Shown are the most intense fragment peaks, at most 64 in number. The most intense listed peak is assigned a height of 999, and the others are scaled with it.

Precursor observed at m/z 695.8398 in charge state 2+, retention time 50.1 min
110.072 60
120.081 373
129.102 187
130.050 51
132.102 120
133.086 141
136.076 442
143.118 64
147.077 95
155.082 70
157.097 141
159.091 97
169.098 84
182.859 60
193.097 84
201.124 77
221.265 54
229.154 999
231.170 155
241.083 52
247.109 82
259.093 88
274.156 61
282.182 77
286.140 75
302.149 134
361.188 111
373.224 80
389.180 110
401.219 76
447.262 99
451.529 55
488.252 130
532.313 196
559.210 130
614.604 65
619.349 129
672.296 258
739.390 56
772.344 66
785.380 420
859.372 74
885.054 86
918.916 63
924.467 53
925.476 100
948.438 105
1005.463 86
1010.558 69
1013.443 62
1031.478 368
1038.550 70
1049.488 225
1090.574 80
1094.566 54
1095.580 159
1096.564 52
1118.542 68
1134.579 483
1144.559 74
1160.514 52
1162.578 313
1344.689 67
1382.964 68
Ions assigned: 132.102 (y1), 231.170 (y2), 532.313 (y5), 619.349 (y6), 157.097 (b2), 286.140 (b3), 772.344 (b7), 859.372 (b8), 1013.443 (b10), 1160.514 (b11), 129.102 (a2), 120.081 (imm(F))
Candidate sequences:
  GVEEEDISPGFVL (99%)
Modifications: none
Precursor mass error: -1.0 ppm
Intensity explained: 19%
Cleavages seen: 7 of 12
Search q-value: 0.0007
Measured neutral mass: 1389.665 Da
Specificity: one end was not made by the enzyme
Order taken from the database: G1-V2, E4-I7, P9-G10

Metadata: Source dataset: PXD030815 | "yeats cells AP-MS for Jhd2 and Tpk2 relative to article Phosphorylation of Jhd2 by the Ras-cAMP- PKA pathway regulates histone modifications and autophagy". The sample material stems from Saccharomyces cerevisiae. The digestion used trypsin. Mass spectrometer Q Exactive HF, fragmentation HCD.